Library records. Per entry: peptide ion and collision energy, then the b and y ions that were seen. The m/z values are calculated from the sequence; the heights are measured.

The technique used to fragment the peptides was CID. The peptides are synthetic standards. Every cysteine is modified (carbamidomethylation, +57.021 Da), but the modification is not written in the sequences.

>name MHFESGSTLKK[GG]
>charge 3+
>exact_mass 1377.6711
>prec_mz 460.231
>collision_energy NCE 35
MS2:
- [251.671, 16] y(3)²⁺
- [261.156, 14] y(1)
- [269.107, 62] b(2)
- [302.195, 22] y(4)²⁺
- [316.628, 2] b(5)²⁺
- [345.139, 6] b(6)²⁺
- [345.711, 22] y(5)²⁺
- [374.222, 8] y(6)²⁺
- [389.251, 71] y(2)
- [416.175, 67] b(3)
- [417.738, 12] y(7)²⁺
- [439.179, 78] b(8)²⁺
- [482.259, 6] y(8)²⁺
- [495.721, 7] b(9)²⁺
- [502.335, 96] y(3)
- [545.218, 14] b(4)
- [555.793, 100] y(9)²⁺
- [559.769, 10] b(10)²⁺
- [603.382, 34] y(4)
- [624.323, 97] y(10)²⁺
- [632.250, 15] b(5)
- [689.271, 23] b(6)
- [690.414, 17] y(5)
- [747.436, 4] y(6)
- [776.303, 15] b(7)
- [834.468, 7] y(7)
- [877.351, 5] b(8)
- [990.435, 4] b(9)

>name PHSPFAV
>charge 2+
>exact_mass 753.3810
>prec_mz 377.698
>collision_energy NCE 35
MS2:
- [118.086, 22] y(1)
- [189.123, 21] y(2)
- [235.119, 9] b(2)
- [283.640, 2] b(5)²⁺
- [319.158, 56] b(6)²⁺
- [322.151, 5] b(3)
- [329.171, 1] y(6)²⁺
- [336.192, 2] y(3)
- [433.245, 7] y(4)
- [520.277, 4] y(5)
- [566.272, 33] b(5)
- [637.309, 100] b(6)

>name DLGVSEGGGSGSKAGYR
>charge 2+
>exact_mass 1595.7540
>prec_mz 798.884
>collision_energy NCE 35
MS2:
- [229.118, 2] b(2)
- [286.140, 14] b(3)
- [338.182, 2] y(2)
- [385.208, 6] b(4)
- [395.204, 10] y(3)
- [466.241, 16] y(4)
- [470.236, 2] y(10)²⁺
- [472.240, 2] b(5)
- [498.746, 11] y(11)²⁺
- [563.268, 5] y(12)²⁺
- [594.336, 6] y(5)
- [601.283, 4] b(6)
- [606.784, 51] y(13)²⁺
- [656.318, 13] y(14)²⁺
- [658.304, 2] b(7)
- [681.368, 4] y(6)
- [684.829, 62] y(15)²⁺
- [715.326, 1] b(8)
- [738.389, 17] y(7)
- [741.371, 100] y(16)²⁺
- [772.347, 4] b(9)
- [825.421, 11] y(8)
- [859.379, 2] b(10)
- [882.443, 16] y(9)
- [939.464, 24] y(10)
- [996.486, 86] y(11)
- [1003.433, 2] b(12)
- [1125.528, 25] y(12)
- [1131.528, 2] b(13)
- [1202.565, 9] b(14)
- [1212.560, 76] y(13)
- [1259.586, 2] b(15)
- [1311.629, 2] y(14)
- [1368.650, 5] y(15)
- [1422.650, 3] b(16)

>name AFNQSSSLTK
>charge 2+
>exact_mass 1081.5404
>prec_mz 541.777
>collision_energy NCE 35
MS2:
- [219.113, 21] b(2)
- [248.160, 10] y(2)
- [333.156, 8] b(3)
- [361.245, 5] y(3)
- [432.725, 76] y(8)²⁺
- [448.277, 15] y(4)
- [461.214, 16] b(4)
- [506.259, 19] y(9)²⁺
- [535.309, 16] y(5)
- [548.246, 7] b(5)
- [622.341, 69] y(6)
- [635.278, 4] b(6)
- [722.310, 1] b(7)
- [750.399, 32] y(7)
- [835.394, 5] b(8)
- [864.442, 100] y(8)
- [936.442, 8] b(9)

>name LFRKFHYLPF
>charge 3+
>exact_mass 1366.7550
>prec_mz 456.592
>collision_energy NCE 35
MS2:
- [263.139, 15] y(2)
- [415.245, 2] b(6)²⁺
- [496.777, 2] b(7)²⁺
- [539.286, 2] y(4)
- [545.356, 6] b(4)
- [553.319, 100] b(8)²⁺
- [601.845, 11] b(9)²⁺

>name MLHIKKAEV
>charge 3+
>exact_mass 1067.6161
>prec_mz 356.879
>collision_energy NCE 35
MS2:
- [245.132, 1] b(2)
- [344.224, 3] y(6)²⁺
- [382.191, 1] b(3)
- [412.753, 17] y(7)²⁺
- [446.261, 1] y(4)
- [469.295, 100] y(8)²⁺
- [476.276, 5] b(8)²⁺
- [687.440, 1] y(6)

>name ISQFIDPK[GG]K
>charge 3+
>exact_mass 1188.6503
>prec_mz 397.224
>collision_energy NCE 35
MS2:
- [147.113, 1] y(1)
- [201.123, 11] b(2)
- [243.655, 50] y(3)²⁺
- [301.169, 16] y(4)²⁺
- [329.182, 4] b(3)
- [357.711, 5] y(5)²⁺
- [389.251, 4] y(2)
- [431.245, 16] y(6)²⁺
- [476.250, 33] b(4)
- [486.303, 100] y(3)
- [495.274, 23] y(7)²⁺
- [522.280, 2] b(8)²⁺
- [538.790, 85] y(8)²⁺
- [589.334, 6] b(5)
- [601.330, 37] y(4)
- [704.361, 8] b(6)
- [714.414, 3] y(5)
- [861.483, 3] y(6)

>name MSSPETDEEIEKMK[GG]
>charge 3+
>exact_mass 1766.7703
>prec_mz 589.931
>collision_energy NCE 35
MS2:
- [219.080, 9] b(2)
- [261.156, 18] y(1)
- [306.112, 4] b(3)
- [325.171, 2] y(4)²⁺
- [381.713, 16] y(5)²⁺
- [392.196, 12] y(2)
- [403.165, 2] b(4)
- [446.234, 3] y(6)²⁺
- [520.291, 29] y(3)
- [532.207, 25] b(5)
- [568.269, 15] y(8)²⁺
- [618.792, 5] y(9)²⁺
- [633.255, 7] b(6)
- [649.334, 54] y(4)
- [683.314, 7] y(10)²⁺
- [688.798, 6] b(12)²⁺
- [731.840, 56] y(11)²⁺
- [748.282, 7] b(7)
- [754.318, 11] b(13)²⁺
- [762.418, 30] y(5)
- [775.356, 100] y(12)²⁺
- [818.872, 82] y(13)²⁺
- [877.324, 5] b(8)
- [891.460, 6] y(6)
- [1006.367, 27] b(9)
- [1119.451, 3] b(10)
- [1236.578, 1] y(9)
- [1248.494, 2] b(11)
- [1376.589, 1] b(12)

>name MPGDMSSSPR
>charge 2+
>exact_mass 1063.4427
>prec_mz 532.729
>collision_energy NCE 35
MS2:
- [229.101, 2] b(2)
- [272.172, 3] y(2)
- [286.122, 1] b(3)
- [359.204, 3] y(3)
- [401.149, 9] b(4)
- [446.236, 5] y(4)
- [467.208, 100] y(9)²⁺
- [664.308, 12] y(6)
- [779.335, 4] y(7)
- [836.357, 22] y(8)
- [933.409, 21] y(9)

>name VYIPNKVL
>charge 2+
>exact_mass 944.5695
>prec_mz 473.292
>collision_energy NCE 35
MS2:
- [231.170, 1] y(2)
- [263.139, 55] b(2)
- [342.226, 10] y(6)²⁺
- [358.211, 1] b(6)²⁺
- [376.223, 42] b(3)
- [407.745, 15] b(7)²⁺
- [570.361, 100] y(5)
- [683.445, 39] y(6)
- [715.414, 4] b(6)
- [814.482, 23] b(7)
- [846.508, 1] y(7)

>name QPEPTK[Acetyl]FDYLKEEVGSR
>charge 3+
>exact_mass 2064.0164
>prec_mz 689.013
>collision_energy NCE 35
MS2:
- [262.151, 4] y(2)
- [319.172, 18] y(3)
- [338.667, 4] y(6)²⁺
- [402.714, 16] y(7)²⁺
- [418.241, 22] y(4)
- [459.256, 7] y(8)²⁺
- [540.788, 51] y(9)²⁺
- [547.283, 13] y(5)
- [553.262, 4] b(5)
- [574.767, 2] b(9)²⁺
- [598.301, 31] y(10)²⁺
- [631.309, 4] b(10)²⁺
- [671.836, 73] y(11)²⁺
- [676.326, 27] y(6)
- [756.888, 31] y(12)²⁺
- [804.421, 15] y(7)
- [807.412, 11] y(13)²⁺
- [855.938, 100] y(14)²⁺
- [902.444, 2] b(15)²⁺
- [917.505, 2] y(8)
- [920.460, 38] y(15)²⁺
- [968.986, 5] y(16)²⁺

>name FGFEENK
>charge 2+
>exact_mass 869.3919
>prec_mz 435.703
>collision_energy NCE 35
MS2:
- [147.113, 2] y(1)
- [205.097, 37] b(2)
- [261.156, 18] y(2)
- [333.658, 23] y(5)²⁺
- [352.166, 11] b(3)
- [390.198, 16] y(3)
- [481.208, 12] b(4)
- [519.241, 46] y(4)
- [610.251, 9] b(5)
- [666.309, 100] y(5)
- [723.331, 71] y(6)
- [724.294, 34] b(6)

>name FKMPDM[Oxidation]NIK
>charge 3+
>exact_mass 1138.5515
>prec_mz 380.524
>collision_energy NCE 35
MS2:
- [130.602, 4] y(2)²⁺
- [147.113, 5] y(1)
- [187.624, 1] y(3)²⁺
- [252.636, 2] b(4)²⁺
- [260.197, 4] y(2)
- [261.141, 5] y(4)²⁺
- [276.171, 10] b(2)
- [310.149, 19] b(5)²⁺
- [318.655, 2] y(5)²⁺
- [367.181, 12] y(6)²⁺
- [374.240, 77] y(3)
- [407.211, 6] b(3)
- [432.701, 43] y(7)²⁺
- [440.688, 2] b(7)²⁺
- [496.749, 100] y(8)²⁺
- [504.264, 2] b(4)
- [521.275, 15] y(4)
- [619.291, 3] b(5)
- [636.302, 3] y(5)
- [733.355, 9] y(6)
- [864.395, 2] y(7)

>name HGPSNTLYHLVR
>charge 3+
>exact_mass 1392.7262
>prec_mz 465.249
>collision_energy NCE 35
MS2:
- [175.119, 12] y(1)
- [195.088, 19] b(2)
- [262.669, 38] y(4)²⁺
- [274.187, 27] y(2)
- [297.635, 17] b(6)²⁺
- [344.200, 37] y(5)²⁺
- [354.177, 6] b(7)²⁺
- [379.172, 6] b(4)
- [387.271, 50] y(3)
- [400.742, 12] y(6)²⁺
- [435.709, 2] b(8)²⁺
- [451.266, 8] y(7)²⁺
- [493.215, 13] b(5)
- [504.238, 21] b(9)²⁺
- [508.288, 6] y(8)²⁺
- [524.330, 87] y(4)
- [551.804, 6] y(9)²⁺
- [560.780, 10] b(10)²⁺
- [594.263, 54] b(6)
- [600.330, 46] y(10)²⁺
- [610.315, 17] b(11)²⁺
- [628.841, 56] y(11)²⁺
- [687.394, 100] y(5)
- [707.347, 37] b(7)
- [800.478, 12] y(6)
- [870.410, 19] b(8)
- [901.525, 2] y(7)